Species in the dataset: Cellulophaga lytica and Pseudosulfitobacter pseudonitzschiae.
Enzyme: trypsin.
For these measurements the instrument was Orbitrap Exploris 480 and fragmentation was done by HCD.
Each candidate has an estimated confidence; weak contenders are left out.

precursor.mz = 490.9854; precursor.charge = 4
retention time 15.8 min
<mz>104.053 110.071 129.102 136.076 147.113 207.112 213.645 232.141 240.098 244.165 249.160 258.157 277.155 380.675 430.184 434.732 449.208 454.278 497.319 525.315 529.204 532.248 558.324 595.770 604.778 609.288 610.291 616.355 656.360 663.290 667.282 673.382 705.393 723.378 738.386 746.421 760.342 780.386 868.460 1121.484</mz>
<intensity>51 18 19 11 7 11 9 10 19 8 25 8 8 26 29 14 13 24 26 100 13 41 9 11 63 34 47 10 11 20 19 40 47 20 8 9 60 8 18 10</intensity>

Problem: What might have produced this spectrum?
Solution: TRPVAMN(-nh3)PVDHPMGGGEGR
Estimated confidence: highly likely

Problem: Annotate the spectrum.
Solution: 232.14 = y2+ +GR | 532.25 = y6+ | 663.29 = y7+ +M | 760.34 = y8+ +P | 380.68 = y8++ | 449.21 = y9++ +H | 604.78 = y12++ +PVD | 258.16 = b2+ +TR | 454.28 = b4+ +PV | 525.32 = b5+ +A | 656.36 = b6+ +M | 595.77 = y12-H2O++ | 497.32 = a5+ | 529.20 = int(PMGGGE) | 104.05 = imm(M) | 110.07 = imm(H)

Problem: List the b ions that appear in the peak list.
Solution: b2, b4, b5 and b6.

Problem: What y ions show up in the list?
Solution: y2, y6, y7, y8, y9 and y12.